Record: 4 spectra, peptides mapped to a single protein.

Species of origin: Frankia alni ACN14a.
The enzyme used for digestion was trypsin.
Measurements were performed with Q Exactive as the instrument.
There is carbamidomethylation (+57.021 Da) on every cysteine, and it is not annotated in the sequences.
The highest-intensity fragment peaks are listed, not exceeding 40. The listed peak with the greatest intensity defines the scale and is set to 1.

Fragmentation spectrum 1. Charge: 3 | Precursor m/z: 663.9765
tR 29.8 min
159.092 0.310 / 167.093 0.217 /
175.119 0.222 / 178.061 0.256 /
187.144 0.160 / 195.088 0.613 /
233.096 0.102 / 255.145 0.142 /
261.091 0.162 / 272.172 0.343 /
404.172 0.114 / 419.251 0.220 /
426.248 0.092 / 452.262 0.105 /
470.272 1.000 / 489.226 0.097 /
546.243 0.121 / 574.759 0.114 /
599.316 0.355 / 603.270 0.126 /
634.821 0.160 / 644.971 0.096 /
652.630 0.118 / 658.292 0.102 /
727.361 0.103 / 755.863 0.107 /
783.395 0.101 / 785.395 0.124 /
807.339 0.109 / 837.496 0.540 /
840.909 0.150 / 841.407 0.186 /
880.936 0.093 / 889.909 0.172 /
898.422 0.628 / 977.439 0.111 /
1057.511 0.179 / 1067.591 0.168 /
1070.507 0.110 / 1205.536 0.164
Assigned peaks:
- 159.092: immonium W
- 167.093: a2+
- 175.119: y1+
- 195.088: b2+
- 255.145: y2-NH3+
- 272.172: y2+
- 404.172: b7++
- 452.262: y4-H2O+
- 470.272: y4+
- 489.226: b9++
- 546.243: b10++
- 574.759: b11++
- 599.316: y5+
- 603.270: b12++
- 644.971: y17+++
- 783.395: y14++
- 785.395: y6+
- 807.339: b7+
- 840.909: y15++
- 841.407: y15++ isotope
- 889.909: y16-NH3++
- 898.422: y16++
- 977.439: b9+
- 1070.507: y10+
- 1205.536: b12+
Putative IDs:
  GHDDRPELGNGGWEPTPR | 99%

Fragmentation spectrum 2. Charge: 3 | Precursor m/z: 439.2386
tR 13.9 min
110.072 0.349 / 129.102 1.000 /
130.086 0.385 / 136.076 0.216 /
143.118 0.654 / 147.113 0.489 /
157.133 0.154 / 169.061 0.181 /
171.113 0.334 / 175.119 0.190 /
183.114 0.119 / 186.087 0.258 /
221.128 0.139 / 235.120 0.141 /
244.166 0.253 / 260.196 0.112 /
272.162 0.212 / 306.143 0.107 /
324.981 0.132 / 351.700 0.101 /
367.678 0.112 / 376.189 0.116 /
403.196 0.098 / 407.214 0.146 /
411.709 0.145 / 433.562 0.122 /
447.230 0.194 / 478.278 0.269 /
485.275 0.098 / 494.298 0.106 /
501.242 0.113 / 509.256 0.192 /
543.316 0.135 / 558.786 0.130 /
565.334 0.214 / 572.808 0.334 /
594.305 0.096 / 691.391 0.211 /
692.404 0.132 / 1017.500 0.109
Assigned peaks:
- 110.072: immonium H
- 129.102: y1-H2O+
- 130.086: y1-NH3+
- 136.076: immonium Y
- 143.118: AV-CO internal
- 147.113: y1+
- 171.113: AV internal
- 183.114: b2-NH3+
- 260.196: y2+
- 306.143: AAY internal
- 351.700: y6++
- 367.678: b7-NH3++
- 376.189: b7++
- 403.196: b8-NH3++
- 407.214: y7-H2O++
- 411.709: b8++
- 433.562: parent-NH3+++
- 447.230: b9++
- 485.275: b5+
- 494.298: y4+
- 509.256: y9++
- 558.786: y10++
- 565.334: y5+
- 594.305: y11++
- 1017.500: y9+
Putative IDs:
  KAVADEHAAYIK | 99%

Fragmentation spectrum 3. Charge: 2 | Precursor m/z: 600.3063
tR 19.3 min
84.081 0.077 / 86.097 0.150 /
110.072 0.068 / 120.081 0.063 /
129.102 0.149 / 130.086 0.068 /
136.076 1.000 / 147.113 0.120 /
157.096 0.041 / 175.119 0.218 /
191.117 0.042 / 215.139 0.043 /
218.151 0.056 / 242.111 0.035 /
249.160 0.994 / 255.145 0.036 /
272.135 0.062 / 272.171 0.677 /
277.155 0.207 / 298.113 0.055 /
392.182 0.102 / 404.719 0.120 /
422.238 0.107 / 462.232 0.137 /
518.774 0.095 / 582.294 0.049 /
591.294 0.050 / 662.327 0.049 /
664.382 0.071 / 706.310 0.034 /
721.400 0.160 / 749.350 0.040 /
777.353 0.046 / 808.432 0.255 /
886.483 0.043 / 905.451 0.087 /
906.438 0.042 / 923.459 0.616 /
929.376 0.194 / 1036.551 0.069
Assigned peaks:
- 84.081: immonium K-NH3
- 86.097: immonium L/I
- 120.081: immonium F
- 129.102: y1-H2O+
- 130.086: y1-NH3+
- 136.076: immonium Y
- 147.113: y1+
- 218.151: y2+
- 249.160: a2+
- 277.155: b2+
- 392.182: b3+
- 404.719: y9++
- 422.238: y4+
- 462.232: y10++
- 518.774: y11++
- 664.382: y7+
- 721.400: y8+
- 808.432: y9+
- 905.451: y10-H2O+
- 906.438: y10-NH3+
- 923.459: y10+
- 1036.551: y11+
Putative IDs:
  YLDSGGGKGFAK | 99%

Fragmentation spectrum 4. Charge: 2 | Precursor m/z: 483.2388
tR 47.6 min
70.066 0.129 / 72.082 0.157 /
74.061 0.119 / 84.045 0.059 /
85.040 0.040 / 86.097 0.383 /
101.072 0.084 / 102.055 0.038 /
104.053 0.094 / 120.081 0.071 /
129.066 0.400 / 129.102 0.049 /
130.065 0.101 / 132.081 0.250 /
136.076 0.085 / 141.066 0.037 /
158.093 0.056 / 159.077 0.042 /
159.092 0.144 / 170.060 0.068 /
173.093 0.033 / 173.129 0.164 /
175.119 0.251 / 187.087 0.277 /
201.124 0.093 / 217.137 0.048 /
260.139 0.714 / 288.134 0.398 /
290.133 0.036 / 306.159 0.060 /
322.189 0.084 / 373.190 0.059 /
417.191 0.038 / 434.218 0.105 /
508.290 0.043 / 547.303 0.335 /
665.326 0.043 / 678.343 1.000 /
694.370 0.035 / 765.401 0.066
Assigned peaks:
- 74.061: a1+
- 84.045: immonium Q-NH3
- 86.097: immonium L/I
- 101.072: immonium Q
- 104.053: immonium M
- 158.093: y1-NH3+
- 159.092: immonium W
- 175.119: y1+
- 260.139: a2+
- 288.134: b2+
- 306.159: y2+
- 373.190: MLQ internal
- 417.191: y3-NH3+
- 434.218: y3+
- 547.303: y4+
- 678.343: y5+
Putative IDs:
  TWMLQMR | 99%

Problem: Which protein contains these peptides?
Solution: Glycosyltransferase 2-like domain-containing protein (FRAAL6262, Q0RCE0).

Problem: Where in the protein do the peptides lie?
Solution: YLDSGGGKGFAK (63-74), GHDDRPELGNGGWEPTPR (124-141), TWMLQMR (236-242), KAVADEHAAYIK (283-294).

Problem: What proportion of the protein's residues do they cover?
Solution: Sequence coverage: 49/303 residues, 16%.